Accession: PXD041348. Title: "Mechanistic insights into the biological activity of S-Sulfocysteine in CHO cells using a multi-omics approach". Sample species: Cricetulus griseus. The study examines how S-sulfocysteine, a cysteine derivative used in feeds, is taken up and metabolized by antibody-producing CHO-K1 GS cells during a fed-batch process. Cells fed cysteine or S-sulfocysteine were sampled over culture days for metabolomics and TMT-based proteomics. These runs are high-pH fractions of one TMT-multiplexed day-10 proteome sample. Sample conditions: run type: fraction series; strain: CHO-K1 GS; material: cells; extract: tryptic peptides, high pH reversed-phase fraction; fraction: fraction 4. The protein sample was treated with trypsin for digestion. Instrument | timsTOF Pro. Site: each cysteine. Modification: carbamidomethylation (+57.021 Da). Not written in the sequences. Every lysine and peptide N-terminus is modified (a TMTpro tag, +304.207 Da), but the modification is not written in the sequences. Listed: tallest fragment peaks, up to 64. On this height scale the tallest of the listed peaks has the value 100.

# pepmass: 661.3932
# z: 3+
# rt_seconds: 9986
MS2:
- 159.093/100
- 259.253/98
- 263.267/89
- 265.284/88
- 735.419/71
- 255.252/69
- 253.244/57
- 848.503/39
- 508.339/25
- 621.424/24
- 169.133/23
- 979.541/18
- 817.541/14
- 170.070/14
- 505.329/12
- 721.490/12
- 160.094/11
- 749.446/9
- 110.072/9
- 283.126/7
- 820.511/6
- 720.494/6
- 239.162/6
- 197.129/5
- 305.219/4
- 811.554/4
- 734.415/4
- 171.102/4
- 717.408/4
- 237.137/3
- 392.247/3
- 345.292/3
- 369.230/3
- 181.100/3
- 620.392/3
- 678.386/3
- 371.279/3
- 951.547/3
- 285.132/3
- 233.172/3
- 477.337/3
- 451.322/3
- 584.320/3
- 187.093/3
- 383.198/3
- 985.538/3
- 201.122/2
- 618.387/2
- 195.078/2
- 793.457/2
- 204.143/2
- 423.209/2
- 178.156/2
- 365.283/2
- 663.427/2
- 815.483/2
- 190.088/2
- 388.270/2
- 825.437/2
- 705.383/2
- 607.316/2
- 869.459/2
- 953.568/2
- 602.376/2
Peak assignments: 451.32 = y(1) +K, 508.34 = y(2) +G, 621.42 = y(3) +I, 720.49 = y(4) +V, 817.54 = y(5) +P, 620.39 = b(3) +TLT, 735.42 = b(4) +D, 848.50 = b(5) +I, 979.54 = b(6) +M, 602.38 = b(3)-H2O, 717.41 = b(4)-H2O, 820.51 = a(5), 951.55 = a(6), 159.09 = imm(W)
Plausible peptides:
* TLTDIMWPVIGK (prob. 0.99)
Modified residues: only the fixed ones
Elemental formula: C80[13C]14H154N16[15N]4O23S
Share of listed intensity explained: 35%
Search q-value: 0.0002
Taxon: Cricetulus griseus
Order not shown by the fragments: T1-T3